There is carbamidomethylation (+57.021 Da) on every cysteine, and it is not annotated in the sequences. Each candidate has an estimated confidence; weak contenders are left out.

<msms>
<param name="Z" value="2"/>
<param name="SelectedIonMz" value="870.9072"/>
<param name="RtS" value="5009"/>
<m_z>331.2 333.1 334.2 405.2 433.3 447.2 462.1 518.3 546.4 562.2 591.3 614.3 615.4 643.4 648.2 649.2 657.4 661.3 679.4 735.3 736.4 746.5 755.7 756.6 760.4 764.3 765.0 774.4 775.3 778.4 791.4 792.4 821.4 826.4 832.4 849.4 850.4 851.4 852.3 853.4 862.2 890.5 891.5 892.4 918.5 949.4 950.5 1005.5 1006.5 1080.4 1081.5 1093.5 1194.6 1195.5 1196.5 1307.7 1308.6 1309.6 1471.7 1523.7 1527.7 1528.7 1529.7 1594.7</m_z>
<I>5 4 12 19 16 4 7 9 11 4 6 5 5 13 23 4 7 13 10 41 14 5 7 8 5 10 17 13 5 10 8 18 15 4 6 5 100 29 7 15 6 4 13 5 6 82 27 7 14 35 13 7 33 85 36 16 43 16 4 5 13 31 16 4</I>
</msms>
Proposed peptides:
* VIGYLN[+0.9840]MVDSGEEDAK, probability 0.99
Modified residues: deamidation on N6 | Error: +4.3 ppm | Intensity explained: 77% | Cleavages seen: 14 of 15 | Source protein: Inorganic pyrophosphatase (ppa, A0A7V9Z377)
Assignments:
y3: 333.1
y5: 591.3
y6: 648.2
y7: 735.3
y8: 850.4
y9: 949.4
y10: 1080.4
y11: 1195.5
y12: 1308.6
y13: 1471.7
y14: 1528.7
y14^2+: 765.0
y15^2+: 821.4
b4: 433.3
b5: 546.4
b6: 661.3
b7: 792.4
b8: 891.5
b9: 1006.5
b10: 1093.5
b14: 1523.7
b15: 1594.7
y8-H2O: 832.4
b6-H2O: 643.4
b7-H2O: 774.4
a4: 405.2
a5: 518.3
y6 isotope: 649.2
y7 isotope: 736.4
y8 isotope: 851.4
b8 isotope: 892.4
y9 isotope: 950.5
y10 isotope: 1081.5
y11 isotope: 1196.5
y12 isotope: 1309.6
y14 isotope: 1529.7

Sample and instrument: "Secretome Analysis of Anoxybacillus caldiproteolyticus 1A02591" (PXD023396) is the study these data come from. The biological material was derived from Thermaerobacillus caldiproteolyticus. The sample: strain: 1A02591; material: culture supernatant (secretome); medium: casein medium (0.3% casein, 0.2% yeast extract, artificial seawater, pH 7.5); time: 12 h growth at 55°C; extract: TCA/acetone precipitated proteins, trypsin digest; genome: JAEILW000000000. Digest: trypsin. Mass spectrometer: LTQ Orbitrap Elite. Fragmentation method: CID. Fragment tolerance: 0.5 m/z.